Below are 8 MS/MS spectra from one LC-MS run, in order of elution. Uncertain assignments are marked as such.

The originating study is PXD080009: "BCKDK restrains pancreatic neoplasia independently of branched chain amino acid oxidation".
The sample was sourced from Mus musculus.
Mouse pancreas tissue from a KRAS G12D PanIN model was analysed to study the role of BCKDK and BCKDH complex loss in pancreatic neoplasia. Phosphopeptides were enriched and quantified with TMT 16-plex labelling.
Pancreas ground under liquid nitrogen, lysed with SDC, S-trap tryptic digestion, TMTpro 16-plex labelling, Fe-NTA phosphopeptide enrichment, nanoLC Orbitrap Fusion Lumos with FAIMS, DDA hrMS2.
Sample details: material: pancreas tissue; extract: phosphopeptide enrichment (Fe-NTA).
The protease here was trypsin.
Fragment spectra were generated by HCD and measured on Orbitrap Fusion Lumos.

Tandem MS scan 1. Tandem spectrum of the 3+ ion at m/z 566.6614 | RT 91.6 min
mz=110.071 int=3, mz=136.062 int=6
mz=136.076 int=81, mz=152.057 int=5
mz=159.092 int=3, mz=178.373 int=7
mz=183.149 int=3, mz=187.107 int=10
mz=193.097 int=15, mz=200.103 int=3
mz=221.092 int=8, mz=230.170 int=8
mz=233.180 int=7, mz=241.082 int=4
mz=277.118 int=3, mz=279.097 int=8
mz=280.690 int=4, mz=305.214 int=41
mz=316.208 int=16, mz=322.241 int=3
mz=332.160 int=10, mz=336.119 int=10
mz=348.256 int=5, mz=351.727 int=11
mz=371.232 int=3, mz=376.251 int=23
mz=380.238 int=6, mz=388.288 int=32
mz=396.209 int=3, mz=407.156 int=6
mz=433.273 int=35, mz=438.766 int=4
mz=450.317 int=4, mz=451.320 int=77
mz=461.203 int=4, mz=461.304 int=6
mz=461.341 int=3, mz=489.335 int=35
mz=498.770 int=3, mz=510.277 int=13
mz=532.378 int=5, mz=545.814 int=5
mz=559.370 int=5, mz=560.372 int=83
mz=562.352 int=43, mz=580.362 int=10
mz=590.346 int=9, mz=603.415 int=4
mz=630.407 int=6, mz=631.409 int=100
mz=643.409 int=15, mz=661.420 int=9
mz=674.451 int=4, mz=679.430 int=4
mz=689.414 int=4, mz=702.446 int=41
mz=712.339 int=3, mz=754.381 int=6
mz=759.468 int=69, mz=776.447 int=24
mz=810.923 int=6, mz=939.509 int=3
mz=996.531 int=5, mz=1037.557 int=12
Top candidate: [+304.2071]-ALAAAGYDVE[-18.0106]K[+304.2071]
How sure: leaning, 70%
Close rivals: [+304.2071]-ALAAAGYD[-18.0106]VEK[+304.2071], doubtful, 20%
Assignments, taking the likeliest candidate: 136.08 imm(Y), 193.10 int(GY-CO), 200.10 int(AAG), 221.09 int(GY), 279.10 int(YD), 305.21 cleaved tag, 336.12 int(GYD), 348.26 a(1), 376.25 b(1), 407.16 int(AGYD), 451.32 y(1), 461.34 a(2), 489.34 b(2), 498.77 y(6) 2+, 532.38 a(3), 560.37 b(3), 562.35 y(2), 603.42 a(4), 631.41 b(4), 643.41 y(3)-H2O, 661.42 y(3), 674.45 a(5), 702.45 b(5), 759.47 b(6), 776.45 y(4), 939.51 y(5), 996.53 y(6), 1037.56 b(8)

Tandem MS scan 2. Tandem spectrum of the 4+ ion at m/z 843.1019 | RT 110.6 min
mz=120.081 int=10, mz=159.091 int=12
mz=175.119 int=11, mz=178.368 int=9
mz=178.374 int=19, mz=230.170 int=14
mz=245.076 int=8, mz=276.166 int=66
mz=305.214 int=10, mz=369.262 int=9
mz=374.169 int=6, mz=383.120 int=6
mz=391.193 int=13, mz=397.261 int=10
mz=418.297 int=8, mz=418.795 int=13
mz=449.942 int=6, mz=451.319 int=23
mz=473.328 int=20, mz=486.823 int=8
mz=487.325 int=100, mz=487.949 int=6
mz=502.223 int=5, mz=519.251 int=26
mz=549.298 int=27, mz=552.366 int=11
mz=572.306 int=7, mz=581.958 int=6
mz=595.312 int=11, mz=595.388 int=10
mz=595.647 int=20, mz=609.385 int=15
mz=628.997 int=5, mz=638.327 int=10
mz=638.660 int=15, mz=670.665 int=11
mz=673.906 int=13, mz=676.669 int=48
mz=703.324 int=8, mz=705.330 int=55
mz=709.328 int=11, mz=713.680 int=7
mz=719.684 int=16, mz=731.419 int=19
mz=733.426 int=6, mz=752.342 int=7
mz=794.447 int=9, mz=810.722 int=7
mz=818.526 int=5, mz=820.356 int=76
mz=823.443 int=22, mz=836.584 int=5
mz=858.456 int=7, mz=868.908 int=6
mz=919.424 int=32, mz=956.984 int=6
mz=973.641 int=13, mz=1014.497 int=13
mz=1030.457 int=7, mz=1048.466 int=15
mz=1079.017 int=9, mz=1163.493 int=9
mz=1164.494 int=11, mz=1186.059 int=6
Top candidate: [+304.2071]-K[+304.2071]VHPFEDS[+79.9663]DS[+79.9663]S[+79.9663]EDEVDWQDTR
How sure: fairly confident, 95%
Close rivals: nothing close
Chemical formula: C122[13C]14H206N31[15N]4O58P3
Error: -0.7 ppm
Share of listed intensity explained: 58%
Source protein: Serine/threonine-protein kinase RIO3 (Riok3, Q9DBU3)
Assignments: 120.08 imm(F), 159.09 imm(W), 175.12 y(1), 245.08 int(ED), 276.17 y(2), 305.21 cleaved tag, 369.26 b(1) 2+, 374.17 y(3)-NH3, 391.19 y(3), 418.80 b(2) 2+, 487.33 b(3) 2+, 487.95 b(7) 3+, 502.22 y(4)-NH3, 519.25 y(4), 581.96 b(9) 3+, 609.39 b(5) 2+, 673.91 b(6) 2+, 705.33 y(5), 731.42 b(7) 2+, 820.36 y(6), 823.44 b(9)-H3PO4 2+, 836.58 b(2), 919.42 y(7), 973.64 b(3), 1030.46 y(8)-H2O, 1048.47 y(8), 1163.49 y(9), 1164.49 y(9) M+1

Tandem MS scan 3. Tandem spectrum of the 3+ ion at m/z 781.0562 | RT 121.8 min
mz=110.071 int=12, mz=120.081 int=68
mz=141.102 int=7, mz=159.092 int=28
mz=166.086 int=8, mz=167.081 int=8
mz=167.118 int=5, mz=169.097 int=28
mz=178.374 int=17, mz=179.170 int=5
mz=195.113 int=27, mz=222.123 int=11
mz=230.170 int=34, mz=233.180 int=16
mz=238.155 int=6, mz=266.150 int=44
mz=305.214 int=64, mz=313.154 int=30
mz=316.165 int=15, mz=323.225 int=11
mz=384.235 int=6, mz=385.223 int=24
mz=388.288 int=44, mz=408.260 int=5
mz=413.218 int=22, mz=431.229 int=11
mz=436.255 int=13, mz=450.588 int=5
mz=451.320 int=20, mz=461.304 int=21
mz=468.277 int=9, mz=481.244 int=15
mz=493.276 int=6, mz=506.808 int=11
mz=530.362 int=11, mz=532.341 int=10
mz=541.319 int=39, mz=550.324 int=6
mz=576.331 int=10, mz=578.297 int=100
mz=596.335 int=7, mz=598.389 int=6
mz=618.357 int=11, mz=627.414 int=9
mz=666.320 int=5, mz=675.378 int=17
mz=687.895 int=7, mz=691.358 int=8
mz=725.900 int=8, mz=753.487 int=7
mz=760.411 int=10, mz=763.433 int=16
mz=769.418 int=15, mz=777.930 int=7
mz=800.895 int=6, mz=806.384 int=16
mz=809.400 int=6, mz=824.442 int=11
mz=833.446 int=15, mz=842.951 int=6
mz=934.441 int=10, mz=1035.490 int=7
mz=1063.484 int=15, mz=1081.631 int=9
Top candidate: [+304.2071]-MGSK[+304.2071]S[+79.9663]PGNTSQPPAFF
How sure: confident, 98%
Close rivals: nothing close
Chemical formula: C89[13C]14H160N21[15N]4O32PS
Error: -0.1 ppm
Share of listed intensity explained: 49%
Source protein: Nuclear receptor corepressor 2 (Ncor2, Q9WU42)
Cleavage: one end was not made by the enzyme
Assignments: 120.08 imm(F), 166.09 y(1), 266.15 int(PPA), 305.21 cleaved tag, 313.15 y(2), 316.17 int(PAF), 408.26 a(1), 413.22 int(PPAF), 436.26 b(1), 481.24 y(4), 493.28 b(2), 506.81 b(4) 2+, 541.32 b(5)-H3PO4 2+, 578.30 y(5), 618.36 b(7)-H3PO4 2+, 675.38 b(8)-H3PO4 2+, 725.90 b(9)-H3PO4 2+, 769.42 b(10)-H3PO4 2+, 809.40 b(10)-H2O 2+, 833.45 b(11)-H3PO4 2+, 1081.63 b(5)-H3PO4

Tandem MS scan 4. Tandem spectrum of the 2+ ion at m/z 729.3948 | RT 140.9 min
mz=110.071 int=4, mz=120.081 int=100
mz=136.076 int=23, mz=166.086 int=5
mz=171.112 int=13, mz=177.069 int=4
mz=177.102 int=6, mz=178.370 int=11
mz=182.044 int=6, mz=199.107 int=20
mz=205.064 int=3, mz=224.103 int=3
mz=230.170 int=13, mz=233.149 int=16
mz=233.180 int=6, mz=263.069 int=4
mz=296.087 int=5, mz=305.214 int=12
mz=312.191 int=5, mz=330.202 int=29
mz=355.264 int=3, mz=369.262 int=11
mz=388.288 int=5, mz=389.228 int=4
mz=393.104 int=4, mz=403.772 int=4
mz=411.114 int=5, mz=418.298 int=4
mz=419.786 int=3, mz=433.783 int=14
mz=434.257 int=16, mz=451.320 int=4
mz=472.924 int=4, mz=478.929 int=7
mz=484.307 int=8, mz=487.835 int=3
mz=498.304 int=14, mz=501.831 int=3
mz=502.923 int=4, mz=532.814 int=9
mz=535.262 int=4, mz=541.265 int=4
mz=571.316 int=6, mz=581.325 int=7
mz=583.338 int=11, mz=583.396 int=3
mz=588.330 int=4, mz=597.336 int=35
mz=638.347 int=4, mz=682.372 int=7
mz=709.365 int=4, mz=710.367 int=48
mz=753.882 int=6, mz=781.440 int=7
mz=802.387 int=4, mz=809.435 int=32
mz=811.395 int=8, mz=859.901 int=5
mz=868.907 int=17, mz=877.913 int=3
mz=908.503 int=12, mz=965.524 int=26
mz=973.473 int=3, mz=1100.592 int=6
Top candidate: [+304.2071]-EFEVVGYPTL
How sure: confident, 99%
Close rivals: nothing close
Chemical formula: C63[13C]7H105N11[15N]2O20
Error: -1.6 ppm
Share of listed intensity explained: 54%
Source protein: Protein disulfide-isomerase A2 (Pdia2, D3Z6P0)
Cleavage: one end was not made by the enzyme
Assignments: 120.08 imm(F), 136.08 imm(Y), 171.11 int(PT-CO), 199.11 int(PT), 233.15 y(2), 305.21 cleaved tag, 312.19 y(3)-H2O, 330.20 y(3), 434.26 b(1), 581.33 b(2), 682.37 a(3), 710.37 b(3), 781.44 a(4), 809.44 b(4), 908.50 b(5), 965.52 b(6)

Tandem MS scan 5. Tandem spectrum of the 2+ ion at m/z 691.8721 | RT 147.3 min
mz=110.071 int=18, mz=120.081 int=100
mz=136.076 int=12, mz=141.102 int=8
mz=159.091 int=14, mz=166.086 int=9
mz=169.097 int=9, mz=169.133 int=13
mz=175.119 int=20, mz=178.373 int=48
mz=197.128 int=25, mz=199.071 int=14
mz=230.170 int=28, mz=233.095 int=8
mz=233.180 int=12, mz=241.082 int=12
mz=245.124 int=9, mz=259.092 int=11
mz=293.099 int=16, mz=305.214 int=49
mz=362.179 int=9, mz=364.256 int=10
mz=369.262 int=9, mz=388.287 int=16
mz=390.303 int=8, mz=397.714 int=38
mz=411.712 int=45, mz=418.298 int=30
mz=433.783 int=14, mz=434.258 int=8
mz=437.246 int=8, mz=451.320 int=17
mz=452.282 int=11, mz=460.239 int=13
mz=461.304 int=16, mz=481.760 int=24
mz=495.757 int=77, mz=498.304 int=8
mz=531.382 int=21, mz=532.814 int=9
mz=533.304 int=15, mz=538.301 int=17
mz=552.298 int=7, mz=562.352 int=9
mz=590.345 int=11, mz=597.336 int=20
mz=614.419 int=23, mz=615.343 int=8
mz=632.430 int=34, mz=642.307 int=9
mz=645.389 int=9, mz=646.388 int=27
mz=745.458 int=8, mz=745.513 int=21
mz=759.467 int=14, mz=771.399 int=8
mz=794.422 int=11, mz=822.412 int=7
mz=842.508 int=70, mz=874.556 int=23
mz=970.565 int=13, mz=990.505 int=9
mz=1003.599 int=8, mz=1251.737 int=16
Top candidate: [+304.2071]-LITLEEEMT
How sure: leaning, 80%
Close rivals: another sequence or form, doubtful, 20%
Assignments: 233.10 y(2)-H2O, 305.21 cleaved tag, 390.30 a(1), 418.30 b(1), 531.38 b(2), 614.42 b(3)-H2O, 632.43 b(3), 745.51 b(4), 874.56 b(5), 1003.60 b(6)

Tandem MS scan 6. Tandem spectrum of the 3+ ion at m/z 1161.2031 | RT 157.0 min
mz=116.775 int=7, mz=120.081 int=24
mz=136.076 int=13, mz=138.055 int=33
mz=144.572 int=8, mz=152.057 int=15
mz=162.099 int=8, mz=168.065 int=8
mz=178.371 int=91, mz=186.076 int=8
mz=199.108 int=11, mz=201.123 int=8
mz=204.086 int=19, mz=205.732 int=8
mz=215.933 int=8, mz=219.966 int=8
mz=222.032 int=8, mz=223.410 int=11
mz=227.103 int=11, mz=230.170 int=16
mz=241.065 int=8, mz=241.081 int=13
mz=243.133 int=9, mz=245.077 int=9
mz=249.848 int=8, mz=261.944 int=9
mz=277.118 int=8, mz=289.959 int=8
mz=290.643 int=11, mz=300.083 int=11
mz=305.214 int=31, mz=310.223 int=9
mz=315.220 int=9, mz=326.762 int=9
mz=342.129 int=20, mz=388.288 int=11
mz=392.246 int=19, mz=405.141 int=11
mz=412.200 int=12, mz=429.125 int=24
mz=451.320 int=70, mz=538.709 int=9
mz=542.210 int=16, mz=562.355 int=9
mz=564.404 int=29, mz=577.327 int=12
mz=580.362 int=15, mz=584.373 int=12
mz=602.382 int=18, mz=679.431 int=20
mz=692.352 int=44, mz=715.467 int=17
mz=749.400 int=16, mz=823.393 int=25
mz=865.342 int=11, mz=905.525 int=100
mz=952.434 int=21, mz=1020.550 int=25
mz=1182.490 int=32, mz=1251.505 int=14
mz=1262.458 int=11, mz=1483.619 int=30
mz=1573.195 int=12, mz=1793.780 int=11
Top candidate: [+304.2071]-SANDMEDDSVDLIDS[+79.9663]DELLDPEDLK[+304.2071]
How sure: fairly confident, 90%
Close rivals: [+304.2071]-SANDMEDDS[+79.9663]VDLIDSDELLDPEDLK[+304.2071], doubtful, 10%
Chemical formula: C130[13C]14H232N29[15N]4O61PS
Error: -0.0 ppm
Share of listed intensity explained: 43%
Source protein: Anamorsin (Ciapin1, Q8WTY4)
Cleavage: one end was not made by the enzyme
Assignments, taking the likeliest candidate: 305.21 cleaved tag, 342.13 int(DPE), 392.25 b(1), 451.32 y(1), 564.40 y(2), 577.33 b(3), 679.43 y(3), 692.35 b(4), 823.39 b(5), 905.53 y(5), 952.43 b(6), 1020.55 y(6), 1182.49 b(8), 1251.51 b(9)-H2O, 1483.62 b(11)

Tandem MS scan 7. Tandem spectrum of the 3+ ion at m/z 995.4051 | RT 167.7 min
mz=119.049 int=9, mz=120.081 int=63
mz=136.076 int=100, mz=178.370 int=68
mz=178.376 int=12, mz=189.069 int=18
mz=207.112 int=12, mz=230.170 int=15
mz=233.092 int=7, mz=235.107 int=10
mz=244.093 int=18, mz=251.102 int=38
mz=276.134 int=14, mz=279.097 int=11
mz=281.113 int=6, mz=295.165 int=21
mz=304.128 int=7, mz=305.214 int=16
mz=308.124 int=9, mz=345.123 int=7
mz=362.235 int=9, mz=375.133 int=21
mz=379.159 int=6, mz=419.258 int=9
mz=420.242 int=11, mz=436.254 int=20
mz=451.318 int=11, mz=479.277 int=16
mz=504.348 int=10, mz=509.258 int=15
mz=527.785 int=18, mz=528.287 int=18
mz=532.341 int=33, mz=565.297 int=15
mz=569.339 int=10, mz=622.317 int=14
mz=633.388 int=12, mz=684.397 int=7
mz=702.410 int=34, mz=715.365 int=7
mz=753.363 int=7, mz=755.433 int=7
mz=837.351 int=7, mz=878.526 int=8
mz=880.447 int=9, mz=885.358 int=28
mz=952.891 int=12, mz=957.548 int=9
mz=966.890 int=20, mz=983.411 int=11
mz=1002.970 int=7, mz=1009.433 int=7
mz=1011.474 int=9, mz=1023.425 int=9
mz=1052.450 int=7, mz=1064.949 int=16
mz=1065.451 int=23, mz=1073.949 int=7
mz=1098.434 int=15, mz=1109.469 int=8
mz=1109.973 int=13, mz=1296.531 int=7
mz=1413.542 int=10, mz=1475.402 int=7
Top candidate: [+304.2071]-MEGMDDDAEDRMS[+79.9663]YLTAMGADYL
How sure: confident, 99%
Close rivals: nothing close
Chemical formula: C114[13C]7H188N27[15N]2O48PS4
Error: -0.8 ppm
Share of listed intensity explained: 35%
Source protein: Tight junction protein 2 (Tjp2, Q9Z0U1)
Cleavage: one end was not made by the enzyme
Assignments: 136.08 imm(Y), 244.09 int(GAD), 295.17 y(2), 305.21 cleaved tag, 375.13 int(MGAD), 436.25 b(1), 565.30 b(2), 622.32 b(3), 753.36 b(4), 885.36 b(13)-H3PO4 2+, 966.89 b(14)-H3PO4 2+, 983.41 b(6), 1023.43 b(15)-H3PO4 2+, 1073.95 b(16)-H3PO4 2+, 1098.43 b(7), 1109.47 b(17)-H3PO4 2+, 1109.97 b(17)-H3PO4 2+ M+1, 1296.53 b(21)-H3PO4 2+, 1413.54 b(10)

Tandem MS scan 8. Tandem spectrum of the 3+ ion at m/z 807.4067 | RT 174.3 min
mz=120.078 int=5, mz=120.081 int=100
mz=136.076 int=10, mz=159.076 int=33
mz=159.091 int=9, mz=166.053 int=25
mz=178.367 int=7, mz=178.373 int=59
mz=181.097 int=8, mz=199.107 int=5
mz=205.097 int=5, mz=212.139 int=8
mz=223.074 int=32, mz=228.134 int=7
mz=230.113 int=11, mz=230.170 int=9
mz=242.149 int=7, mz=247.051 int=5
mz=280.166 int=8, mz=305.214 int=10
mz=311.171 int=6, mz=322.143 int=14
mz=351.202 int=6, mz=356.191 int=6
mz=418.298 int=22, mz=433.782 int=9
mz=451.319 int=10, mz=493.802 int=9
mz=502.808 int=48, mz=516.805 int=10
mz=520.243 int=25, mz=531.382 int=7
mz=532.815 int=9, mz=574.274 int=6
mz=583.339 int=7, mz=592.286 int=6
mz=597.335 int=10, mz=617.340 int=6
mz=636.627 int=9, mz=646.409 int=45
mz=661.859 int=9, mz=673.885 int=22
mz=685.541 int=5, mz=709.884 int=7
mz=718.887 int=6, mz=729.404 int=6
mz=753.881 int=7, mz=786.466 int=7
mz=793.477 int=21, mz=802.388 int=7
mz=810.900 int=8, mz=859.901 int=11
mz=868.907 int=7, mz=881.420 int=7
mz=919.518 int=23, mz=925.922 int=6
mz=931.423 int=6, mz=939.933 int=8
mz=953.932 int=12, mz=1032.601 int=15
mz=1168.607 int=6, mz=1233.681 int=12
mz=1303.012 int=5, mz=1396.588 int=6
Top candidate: [+304.2071]-LLDFGS[+79.9663]LSNLQVTQPTVGM[+15.9949]
How sure: fairly confident, 90%
Close rivals: nothing close
Chemical formula: C97[13C]7H172N23[15N]2O36PS
Error: -2.0 ppm
Share of listed intensity explained: 45%
Source protein: Small ribosomal subunit protein eS17 (Rps17, P63276)
Cleavage: one end was not made by the enzyme
Assignments: 120.08 imm(F), 159.08 y(2)-CH4SO, 166.05 y(1), 223.07 y(2), 305.21 cleaved tag, 322.14 y(3), 356.19 int(NLQ), 418.30 b(1), 520.24 y(5), 531.38 b(2), 646.41 b(3), 793.48 b(4), 919.52 b(6)-H3PO4, 1032.60 b(7)-H3PO4, 1233.68 b(9)-H3PO4